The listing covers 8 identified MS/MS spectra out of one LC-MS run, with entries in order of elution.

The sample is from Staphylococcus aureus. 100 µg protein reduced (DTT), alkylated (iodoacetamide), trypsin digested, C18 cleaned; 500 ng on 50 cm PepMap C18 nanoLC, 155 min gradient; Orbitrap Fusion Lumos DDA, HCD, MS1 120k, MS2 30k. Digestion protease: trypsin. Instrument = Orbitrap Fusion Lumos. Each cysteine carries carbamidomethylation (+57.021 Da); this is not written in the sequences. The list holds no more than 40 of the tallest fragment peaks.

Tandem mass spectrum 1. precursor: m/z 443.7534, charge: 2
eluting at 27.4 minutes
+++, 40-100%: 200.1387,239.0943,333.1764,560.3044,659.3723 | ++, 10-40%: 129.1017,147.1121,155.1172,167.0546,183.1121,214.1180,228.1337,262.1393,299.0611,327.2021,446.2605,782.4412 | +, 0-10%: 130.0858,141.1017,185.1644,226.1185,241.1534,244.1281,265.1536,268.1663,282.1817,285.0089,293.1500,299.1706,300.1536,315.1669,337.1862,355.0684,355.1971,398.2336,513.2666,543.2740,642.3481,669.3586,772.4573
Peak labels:
147.1121	y1 +K
262.1393	y2 +D
333.1764	y3 +A
446.2605	y4 +I
560.3044	y5 +N
659.3723	y6 +V
772.4573	y7 +L
228.1337	b2 +NL
327.2021	b3 +V
129.1017	y1-H2O
130.0858	y1-NH3
244.1281	y2-H2O
315.1669	y3-H2O
543.2740	y5-NH3
642.3481	y6-NH3
200.1387	a2
214.1180	int. VN
299.1706	int. NIA
300.1536	int. IAD
Match: NLVNIADK
Assignment confidence: 99%
Modified residues: none
Error: +0.3 ppm
Bond coverage: 7 of 7
Protein match: Phosphoglycerate kinase (pgk, P68820)
Organism: Staphylococcus aureus

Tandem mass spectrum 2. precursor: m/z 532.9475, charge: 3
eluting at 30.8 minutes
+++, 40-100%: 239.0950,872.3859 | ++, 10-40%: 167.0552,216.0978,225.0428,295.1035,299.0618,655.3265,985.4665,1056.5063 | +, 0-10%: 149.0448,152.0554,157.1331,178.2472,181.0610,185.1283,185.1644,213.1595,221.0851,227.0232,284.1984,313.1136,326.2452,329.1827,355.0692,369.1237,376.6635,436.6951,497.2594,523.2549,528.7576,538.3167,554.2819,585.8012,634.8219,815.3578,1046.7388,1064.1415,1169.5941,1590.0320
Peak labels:
497.2594	y4
554.2819	y5 +G
655.3265	y6 +T
815.3578	y7 +C
872.3859	y8 +G
436.6951	y8++
985.4665	y9 +I
1056.5063	y10 +A
528.7576	y10++
1169.5941	y11 +I
634.8219	y12++ +V
216.0978	b2 +SQ
329.1827	b3 +L
284.1984	int. VIA
326.2452	int. LVI
Match: SQLVIAIGCTGGQHR
Assignment confidence: 99%
Modified residues: only the fixed ones
Error: +0.3 ppm
Bond coverage: 10 of 14
Protein match: Nucleotide-binding protein SAV0765 (SAV0765, P67108)
Organism: Staphylococcus aureus

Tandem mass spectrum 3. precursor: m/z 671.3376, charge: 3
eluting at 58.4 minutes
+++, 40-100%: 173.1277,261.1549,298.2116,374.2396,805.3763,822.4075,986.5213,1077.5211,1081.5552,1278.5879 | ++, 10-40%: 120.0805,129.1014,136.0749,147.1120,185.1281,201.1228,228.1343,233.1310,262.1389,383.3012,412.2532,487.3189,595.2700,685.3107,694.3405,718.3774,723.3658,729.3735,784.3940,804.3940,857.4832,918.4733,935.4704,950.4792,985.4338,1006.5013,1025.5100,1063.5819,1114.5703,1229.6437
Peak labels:
147.1120	y1 +K
262.1389	y2 +D
595.2700	y5 +GFE
694.3405	y6 +V
822.4075	y7 +Q
935.4704	y8 +I
729.3735	b7
1077.5211	b10 +YNA
129.1014	y1-H2O
804.3940	y7-H2O
805.3763	y7-NH3
1006.5013	precursor++
412.2532	int. AIQV
120.0805	F immonium
136.0749	Y immonium
Match: KTVEVDGYNAIQVGFEDK
Assignment confidence: 90%
Modified residues: none
Error: +0.6 ppm
Bond coverage: 7 of 17
Protein match: Large ribosomal subunit protein uL3 (rplC, P60448)
Organism: Staphylococcus aureus

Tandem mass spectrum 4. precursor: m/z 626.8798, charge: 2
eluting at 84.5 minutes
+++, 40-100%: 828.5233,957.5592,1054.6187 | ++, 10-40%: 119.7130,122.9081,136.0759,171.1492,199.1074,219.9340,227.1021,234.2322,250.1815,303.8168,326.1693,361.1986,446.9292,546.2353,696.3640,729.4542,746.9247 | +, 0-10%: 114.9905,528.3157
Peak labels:
729.4542	y6
828.5233	y7 +V
957.5592	y8 +E
1054.6187	y9 +P
171.1492	a2
199.1074	int. PE-CO
227.1021	int. PE
326.1693	int. VPE
Match: VVPEVIEQIVK
Assignment confidence: 90%
Modified residues: none
Error: +1.0 ppm
Bond coverage: 4 of 10
Protein match: Phosphoribosylformylglycinamidine cyclo-ligase (purM, P67721)
Organism: Staphylococcus aureus

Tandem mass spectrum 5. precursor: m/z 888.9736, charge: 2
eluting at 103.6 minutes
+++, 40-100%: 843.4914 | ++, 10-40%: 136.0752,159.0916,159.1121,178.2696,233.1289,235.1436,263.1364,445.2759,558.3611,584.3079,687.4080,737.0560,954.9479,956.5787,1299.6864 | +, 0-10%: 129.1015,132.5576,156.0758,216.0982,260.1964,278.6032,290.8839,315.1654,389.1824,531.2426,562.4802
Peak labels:
260.1964	y2 +LK
445.2759	y5 +GGA
558.3611	y6 +L
687.4080	y7 +E
843.4914	y9 +GV
956.5787	y10 +I
263.1364	b2 +VY
129.1015	y1-H2O
235.1436	a2
216.0982	int. TN
136.0752	Y immonium
Match: VYTNDDLIGVELGGALK
Assignment confidence: 90%
Modified residues: none
Error: +1.2 ppm
Bond coverage: 7 of 16
Protein match: Glycerol-3-phosphate dehydrogenase [NAD(P)+] (gpsA, P64190)
Organism: Staphylococcus aureus

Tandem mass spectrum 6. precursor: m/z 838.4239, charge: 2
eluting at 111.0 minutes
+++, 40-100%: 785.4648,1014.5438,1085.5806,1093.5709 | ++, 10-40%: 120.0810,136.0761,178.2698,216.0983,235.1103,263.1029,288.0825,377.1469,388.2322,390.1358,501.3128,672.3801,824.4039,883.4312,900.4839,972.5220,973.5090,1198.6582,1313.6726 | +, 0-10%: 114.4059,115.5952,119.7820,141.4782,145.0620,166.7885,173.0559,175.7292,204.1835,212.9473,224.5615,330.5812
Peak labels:
388.2322	y3 +VNR
501.3128	y4 +L
672.3801	y6 +GN
785.4648	y7 +L
900.4839	y8 +D
1014.5438	y9 +N
1085.5806	y10 +A
1198.6582	y11 +L
1313.6726	y12 +D
216.0983	b2 +TN
235.1103	int. FD-CO
263.1029	int. FD
377.1469	int. NFD
120.0810	F immonium
Match: TNFDLANDLGNLVNR
Assignment confidence: 99%
Modified residues: none
Error: +0.4 ppm
Bond coverage: 10 of 14
Protein match: Methionine--tRNA ligase (metG, P67578)
Organism: Staphylococcus aureus

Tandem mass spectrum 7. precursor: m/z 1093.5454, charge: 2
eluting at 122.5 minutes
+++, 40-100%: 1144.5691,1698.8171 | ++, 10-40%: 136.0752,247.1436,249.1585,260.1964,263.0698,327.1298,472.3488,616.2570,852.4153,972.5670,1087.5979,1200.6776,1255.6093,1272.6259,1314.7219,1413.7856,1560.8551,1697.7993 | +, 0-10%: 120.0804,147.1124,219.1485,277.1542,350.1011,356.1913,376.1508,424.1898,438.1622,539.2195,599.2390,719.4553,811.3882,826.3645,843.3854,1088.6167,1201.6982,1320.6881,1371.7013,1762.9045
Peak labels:
1144.5691	y10
1272.6259	y11 +Q
1371.7013	y12 +V
1697.7993	y15 +PND
247.1436	b2 +VF
1255.6093	y11-NH3
219.1485	a2
327.1298	int. PND
120.0804	F immonium
1698.8171	y15 iso1
Match: VFLEPNDVQPMEEAIDALR
Assignment confidence: 90%
Modified residues: none
Error: +1.7 ppm
Bond coverage: 5 of 18

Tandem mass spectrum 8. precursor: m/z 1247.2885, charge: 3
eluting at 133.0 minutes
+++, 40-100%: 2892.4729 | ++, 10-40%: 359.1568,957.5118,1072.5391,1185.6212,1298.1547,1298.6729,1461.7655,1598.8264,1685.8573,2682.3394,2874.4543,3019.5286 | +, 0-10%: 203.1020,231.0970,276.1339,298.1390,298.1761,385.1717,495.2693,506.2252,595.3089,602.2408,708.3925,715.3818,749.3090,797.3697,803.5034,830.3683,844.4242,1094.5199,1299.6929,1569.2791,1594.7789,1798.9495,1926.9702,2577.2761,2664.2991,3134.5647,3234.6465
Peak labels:
715.3818	y6
844.4242	y7 +E
957.5118	y8 +I
1072.5391	y9 +D
1185.6212	y10 +L
1461.7655	y12 +YL
1598.8264	y13 +H
1685.8573	y14 +S
1798.9495	y15 +I
1298.1547	y22++
2682.3394	y23 +S
2892.4729	y25 +PL
3234.6465	y29
231.0970	b2 +TE
359.1568	b3 +Q
506.2252	b4 +F
2577.2761	y22-H2O
2664.2991	y23-H2O
2874.4543	y25-H2O
830.3683	b8-H2O
203.1020	a2
276.1339	int. QF
298.1390	int. PAE
298.1761	int. PLS
385.1717	int. SPAE
595.3089	int. PLSPAE
Match: TEQFVDGAPLSPAEIQEEISHYLLDIENANLQR
Assignment confidence: 90%
Modified residues: none
Error: +1.6 ppm
Bond coverage: 15 of 32